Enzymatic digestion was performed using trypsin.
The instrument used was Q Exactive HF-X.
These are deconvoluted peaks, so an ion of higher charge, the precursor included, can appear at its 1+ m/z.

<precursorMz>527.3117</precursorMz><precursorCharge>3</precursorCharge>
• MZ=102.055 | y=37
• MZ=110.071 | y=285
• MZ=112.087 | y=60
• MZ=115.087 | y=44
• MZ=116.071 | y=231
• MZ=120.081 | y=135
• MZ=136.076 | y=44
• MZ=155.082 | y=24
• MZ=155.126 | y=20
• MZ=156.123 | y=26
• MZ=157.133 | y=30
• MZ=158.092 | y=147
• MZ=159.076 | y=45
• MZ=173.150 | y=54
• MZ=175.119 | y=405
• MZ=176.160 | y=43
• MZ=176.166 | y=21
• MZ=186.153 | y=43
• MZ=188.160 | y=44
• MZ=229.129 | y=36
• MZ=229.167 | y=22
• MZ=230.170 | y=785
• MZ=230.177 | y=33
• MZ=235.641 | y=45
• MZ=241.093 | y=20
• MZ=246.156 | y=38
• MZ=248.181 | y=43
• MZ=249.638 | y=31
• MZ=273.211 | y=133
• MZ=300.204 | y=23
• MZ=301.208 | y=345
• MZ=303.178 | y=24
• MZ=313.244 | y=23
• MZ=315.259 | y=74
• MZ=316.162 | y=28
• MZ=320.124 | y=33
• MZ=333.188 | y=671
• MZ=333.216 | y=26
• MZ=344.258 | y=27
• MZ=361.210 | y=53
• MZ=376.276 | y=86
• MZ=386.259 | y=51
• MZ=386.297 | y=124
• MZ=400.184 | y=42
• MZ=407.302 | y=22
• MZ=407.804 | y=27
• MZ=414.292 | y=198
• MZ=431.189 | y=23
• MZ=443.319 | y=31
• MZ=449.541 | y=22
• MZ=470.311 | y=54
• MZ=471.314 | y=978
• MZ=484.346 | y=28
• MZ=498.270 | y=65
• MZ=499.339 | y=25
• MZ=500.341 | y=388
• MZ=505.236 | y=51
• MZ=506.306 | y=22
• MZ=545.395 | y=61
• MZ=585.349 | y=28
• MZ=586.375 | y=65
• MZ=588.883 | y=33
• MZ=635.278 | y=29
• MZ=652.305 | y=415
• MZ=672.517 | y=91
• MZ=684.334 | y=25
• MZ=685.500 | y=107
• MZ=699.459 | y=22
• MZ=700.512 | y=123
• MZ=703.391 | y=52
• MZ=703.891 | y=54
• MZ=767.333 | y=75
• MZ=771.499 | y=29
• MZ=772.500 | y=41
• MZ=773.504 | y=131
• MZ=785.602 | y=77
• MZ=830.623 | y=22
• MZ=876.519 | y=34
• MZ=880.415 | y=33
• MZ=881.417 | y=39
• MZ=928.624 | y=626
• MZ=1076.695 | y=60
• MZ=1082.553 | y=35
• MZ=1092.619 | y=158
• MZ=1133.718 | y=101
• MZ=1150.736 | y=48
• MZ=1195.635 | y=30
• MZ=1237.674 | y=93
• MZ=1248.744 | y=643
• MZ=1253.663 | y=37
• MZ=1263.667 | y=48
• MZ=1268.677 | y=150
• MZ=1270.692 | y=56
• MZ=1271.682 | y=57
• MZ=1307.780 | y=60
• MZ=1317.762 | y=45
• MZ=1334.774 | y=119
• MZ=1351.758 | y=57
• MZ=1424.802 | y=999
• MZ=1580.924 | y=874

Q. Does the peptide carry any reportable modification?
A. Yes, the following: a TMT 6/10/11-plex tag on the N-terminus and a TMT 6/10/11-plex tag on K2.

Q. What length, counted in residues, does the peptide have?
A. Residue count: 10.

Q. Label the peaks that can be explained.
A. immonium R-NH3 = 112.087; immonium F = 120.081; y1-NH3 = 158.092; y1 = 175.119; y2-NH3 = 229.129; cleaved tag = 230.170; y2 = 246.156; a1 = 315.259; y3-NH3 = 316.162; int DFG = 320.124; y3 = 333.188; b3²⁺ = 407.302; y4-NH3 = 431.189; y5 = 505.236; int K(+229.16)ID = 586.375; y6-NH3 = 635.278; y6 = 652.305; a2 = 672.517; b2 = 700.512; y7 = 767.333; a3 = 785.602; y8 = 880.415; b4 = 928.624; y9 = 1237.674; b8 = 1334.774

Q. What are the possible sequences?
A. (+229.16)-LK(+229.16)IDFGDSAR
Chance of being right: 0.99